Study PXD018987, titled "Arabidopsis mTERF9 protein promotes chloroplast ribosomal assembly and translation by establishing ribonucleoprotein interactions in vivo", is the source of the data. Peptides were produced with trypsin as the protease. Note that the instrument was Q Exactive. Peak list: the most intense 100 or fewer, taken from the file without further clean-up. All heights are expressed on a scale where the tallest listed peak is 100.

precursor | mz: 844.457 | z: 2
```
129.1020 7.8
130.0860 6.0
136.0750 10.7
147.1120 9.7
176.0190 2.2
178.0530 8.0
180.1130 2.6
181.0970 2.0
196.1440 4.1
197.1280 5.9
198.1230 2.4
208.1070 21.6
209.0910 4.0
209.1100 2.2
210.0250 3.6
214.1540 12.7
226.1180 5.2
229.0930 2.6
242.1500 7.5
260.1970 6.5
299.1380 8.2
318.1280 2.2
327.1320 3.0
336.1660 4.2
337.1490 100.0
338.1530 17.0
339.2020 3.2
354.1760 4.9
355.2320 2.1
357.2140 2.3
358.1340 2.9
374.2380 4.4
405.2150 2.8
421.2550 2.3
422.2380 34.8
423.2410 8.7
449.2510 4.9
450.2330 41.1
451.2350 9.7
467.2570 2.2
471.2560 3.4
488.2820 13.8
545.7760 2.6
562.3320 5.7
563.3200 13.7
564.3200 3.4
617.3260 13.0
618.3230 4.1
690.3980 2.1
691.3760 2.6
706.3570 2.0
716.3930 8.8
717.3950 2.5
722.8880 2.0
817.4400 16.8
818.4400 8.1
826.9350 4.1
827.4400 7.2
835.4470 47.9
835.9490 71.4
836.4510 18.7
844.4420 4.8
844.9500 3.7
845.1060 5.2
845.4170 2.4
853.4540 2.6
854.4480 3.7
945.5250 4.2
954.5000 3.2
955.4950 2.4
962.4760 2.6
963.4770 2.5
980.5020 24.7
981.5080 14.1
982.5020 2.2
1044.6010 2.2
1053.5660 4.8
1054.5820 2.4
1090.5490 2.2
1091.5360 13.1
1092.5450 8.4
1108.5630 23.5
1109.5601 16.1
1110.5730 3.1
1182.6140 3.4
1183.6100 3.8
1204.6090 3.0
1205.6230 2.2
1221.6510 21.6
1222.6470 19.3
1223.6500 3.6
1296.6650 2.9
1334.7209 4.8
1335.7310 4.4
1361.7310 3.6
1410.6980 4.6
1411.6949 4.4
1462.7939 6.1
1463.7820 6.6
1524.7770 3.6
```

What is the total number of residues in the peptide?
14 amino acid residues.

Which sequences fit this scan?
QPQILQYTVENNLK (near certain, 99%)

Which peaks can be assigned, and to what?
y1 = 147.1120, y2 = 260.1970, y3 = 374.2380, y4 = 488.2820, y5 = 617.3260, y6 = 716.3930, y7 = 817.4400, y8 = 980.5020, y9 = 1108.5630, y10 = 1221.6510, y11 = 1334.7209, y12 = 1462.7939, b2 = 226.1180, b3 = 354.1760, b4 = 467.2570, y1-H2O = 129.1020, y1-NH3 = 130.0860, y3-NH3 = 357.2140, y4-NH3 = 471.2560, y9-H2O = 1090.5490, y9-NH3 = 1091.5360, y9-H2O++ = 545.7760, y10-NH3 = 1204.6090, y12-H2O++ = 722.8880, b2-H2O = 208.1070, b2-NH3 = 209.0910, b3-H2O = 336.1660, b3-NH3 = 337.1490, b4-H2O = 449.2510, b4-NH3 = 450.2330, b5-H2O = 562.3320, b5-NH3 = 563.3200, b6-H2O = 690.3980, b6-NH3 = 691.3760, b7-H2O = 853.4540, b7-NH3 = 854.4480, b8-H2O = 954.5000, b9-H2O = 1053.5660, b10-H2O = 1182.6140, b10-NH3 = 1183.6100, b11-H2O = 1296.6650, b12-H2O = 1410.6980, b13-NH3 = 1524.7770, a2 = 198.1230, precursor-H2O++ = 835.4470, precursor-NH3++ = 835.9490, int(QI-CO) = 214.1540, int(NN) = 229.0930, int(QI) = 242.1500, int(PQI) = 339.2020, int(QIL) = 355.2320, int(ENN) = 358.1340, int(LQY) = 405.2150, imm. Y = 136.0750, b2-H2O isotope = 209.1100, b3-NH3 isotope = 338.1530, b4-NH3 isotope = 451.2350, b5-NH3 isotope = 564.3200, y6 isotope = 717.3950, y7 isotope = 818.4400, precursor-NH3++ isotope = 836.4510, b8-H2O isotope = 955.4950, y8 isotope = 981.5080, y9-NH3 isotope = 1092.5450, y9 isotope = 1109.5601, y9 2nd isotope = 1110.5730, y10 isotope = 1222.6470, y10 2nd isotope = 1223.6500, y11 isotope = 1335.7310, b12-H2O isotope = 1411.6949

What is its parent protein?
Transcription termination factor MTERF9, chloroplastic (MTERF9, Q9FM80), residues 243 to 256; number of other genes with the same peptide: 3.

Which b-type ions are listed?
b2, b3 and b4.

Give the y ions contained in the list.
y1, y2, y3, y4, y5, y6, y7, y8, y9, y10, y11 and y12.

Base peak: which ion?
The ion b3-NH3 gives the peak at m/z 337.1490; it corresponds to the first 3 residues (QPQ), charge 1+ after loss of ammonia.